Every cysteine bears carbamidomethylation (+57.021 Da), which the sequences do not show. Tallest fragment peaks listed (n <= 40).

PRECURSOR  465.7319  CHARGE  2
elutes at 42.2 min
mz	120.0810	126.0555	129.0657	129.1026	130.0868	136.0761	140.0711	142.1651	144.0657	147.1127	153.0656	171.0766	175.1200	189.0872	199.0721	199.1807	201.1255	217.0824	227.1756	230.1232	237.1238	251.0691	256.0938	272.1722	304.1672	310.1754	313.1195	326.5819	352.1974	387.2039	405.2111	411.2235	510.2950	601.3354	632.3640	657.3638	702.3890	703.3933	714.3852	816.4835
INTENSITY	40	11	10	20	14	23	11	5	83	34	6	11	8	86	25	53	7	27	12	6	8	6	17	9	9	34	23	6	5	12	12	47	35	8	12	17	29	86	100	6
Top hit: DTGFVTYK (high, 99%)
Calculated mass: 929.4494 Da
Precursor mass error: -0.2 ppm
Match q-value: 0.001
Precursor neutral mass: 929.449 Da
Stretches of unproven order: D1-T2
Assignments: imm(F) (120.08), y1-H2O+ (129.10), y1-NH3+ (130.09), imm(Y) (136.08), y1+ (147.11), a2+ (189.09), b2-H2O+ (199.07), VT internal (201.13), b2+ (217.08), b3-H2O+ (256.09), GFV internal (304.17), y2+ (310.18), TGFV internal (405.21), y3+ (411.22), y4+ (510.30), y5+ (657.36), y6+ (714.39)

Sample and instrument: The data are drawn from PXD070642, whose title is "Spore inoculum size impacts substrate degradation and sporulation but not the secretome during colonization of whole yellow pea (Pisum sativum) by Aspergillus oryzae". Organisms in this study: Lathyrus oleraceus and Aspergillus oryzae RIB40. Sample conditions: material: aqueous extract of colonized pea; time: 7 days; medium: whole yellow pea (solid-state fermentation). Proteolytic enzyme: trypsin. Analysis was carried out on Orbitrap Exploris 480.